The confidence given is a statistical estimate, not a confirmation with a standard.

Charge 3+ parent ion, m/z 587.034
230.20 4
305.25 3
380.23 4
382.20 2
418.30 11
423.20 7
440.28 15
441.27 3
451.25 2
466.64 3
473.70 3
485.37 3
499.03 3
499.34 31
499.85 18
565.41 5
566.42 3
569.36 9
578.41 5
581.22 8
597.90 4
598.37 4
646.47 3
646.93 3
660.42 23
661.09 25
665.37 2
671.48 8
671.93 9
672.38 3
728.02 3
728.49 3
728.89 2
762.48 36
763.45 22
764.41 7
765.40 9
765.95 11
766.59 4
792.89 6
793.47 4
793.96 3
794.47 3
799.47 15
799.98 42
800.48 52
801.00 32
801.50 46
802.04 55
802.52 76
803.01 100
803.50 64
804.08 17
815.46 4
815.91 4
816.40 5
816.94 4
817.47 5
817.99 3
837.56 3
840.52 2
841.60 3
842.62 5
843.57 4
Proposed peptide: [TMTpro]-LFK[TMTpro]PPQPPAR
Match probability: 90%
Elemental formula: C71[13C]14H137N17[15N]4O18 | Explained intensity: 19% | Cleavages seen: 5 of 9 | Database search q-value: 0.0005 | Order taken from the database: P5-Q6, P7-R10
Annotation: b1 418.30, y4 440.28, y4+i 441.27, b3(2+) 499.34, b2 565.41, parent-18(3+) 581.22, y8(2+) 597.90, b6(2+) 660.42, y6 665.37, y9(2+) 671.48, y7 762.48, y7+i 763.45

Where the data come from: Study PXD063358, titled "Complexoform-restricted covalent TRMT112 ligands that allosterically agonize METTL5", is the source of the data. The sample under study is from Homo sapiens. Conditions of this sample: strain: Ramos; material: cells; extract: streptavidin enrichment of probe-labelled proteins (protein-directed ABPP); method: TMT multiplex, MS3, Orbitrap; multiplexed conditions: DMSO or competitors FWG-1A, FWG-1B, FWG-2A, FWG-2B (50 µM, 3 h) followed by alkyne probes FWG-3A, FWG-3B, FWG-4A, FWG-4B (10 µM, 1 h); fraction: 02. Proteins were proteolysed with trypsin. MS2 fragmentation method: CID. Expect fragment mass errors of up to 0.5 m/z.